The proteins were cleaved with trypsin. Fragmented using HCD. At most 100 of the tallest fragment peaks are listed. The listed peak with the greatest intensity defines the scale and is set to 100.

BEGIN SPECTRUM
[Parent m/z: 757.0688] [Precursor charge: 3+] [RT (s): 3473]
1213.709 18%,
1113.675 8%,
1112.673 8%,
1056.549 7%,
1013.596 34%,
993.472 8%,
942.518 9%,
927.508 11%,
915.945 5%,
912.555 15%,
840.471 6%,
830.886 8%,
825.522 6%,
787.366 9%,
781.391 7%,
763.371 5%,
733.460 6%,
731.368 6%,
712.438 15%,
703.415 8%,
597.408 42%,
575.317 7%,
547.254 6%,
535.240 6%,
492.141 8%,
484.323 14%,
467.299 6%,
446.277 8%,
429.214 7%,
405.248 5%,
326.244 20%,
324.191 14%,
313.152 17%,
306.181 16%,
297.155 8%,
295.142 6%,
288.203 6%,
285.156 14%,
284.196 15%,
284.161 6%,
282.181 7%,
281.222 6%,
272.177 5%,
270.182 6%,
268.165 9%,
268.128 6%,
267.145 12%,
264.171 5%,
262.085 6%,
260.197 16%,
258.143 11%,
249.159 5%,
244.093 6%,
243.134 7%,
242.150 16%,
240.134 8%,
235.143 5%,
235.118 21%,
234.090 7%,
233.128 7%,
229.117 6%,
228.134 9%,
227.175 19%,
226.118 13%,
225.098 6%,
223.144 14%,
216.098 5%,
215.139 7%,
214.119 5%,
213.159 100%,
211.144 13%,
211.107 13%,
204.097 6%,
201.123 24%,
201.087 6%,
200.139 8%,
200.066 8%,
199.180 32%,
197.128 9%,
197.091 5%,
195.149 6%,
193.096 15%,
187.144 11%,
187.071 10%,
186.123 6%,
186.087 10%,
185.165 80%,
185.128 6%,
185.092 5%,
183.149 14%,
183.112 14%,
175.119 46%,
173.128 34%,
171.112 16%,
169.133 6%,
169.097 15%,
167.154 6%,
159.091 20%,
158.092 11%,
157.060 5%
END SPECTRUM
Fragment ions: 260.20 = y2 +IK; 446.28 = y3 +W; 575.32 = y4 +E; 703.42 = y5 +K; 840.47 = y6 +H; 927.51 = y7 +S; 1056.55 = y8 +E; 787.37 = y12²⁺; 830.89 = y13²⁺ +S; 915.95 = y15²⁺ +GL; 213.16 = b2 +VL; 326.24 = b3 +L; 195.15 = b2-H2O; 185.17 = a2; 240.13 = internal GLS-H2O; 258.14 = internal GLS; 284.20 = internal LLG; 429.21 = internal EWI; 492.14 = internal SC[Propionamide]DD; 159.09 = immonium W
Potential peptides:
- VLLLGLSC[Propionamide]DDLESHKEWIK (confidence 70%)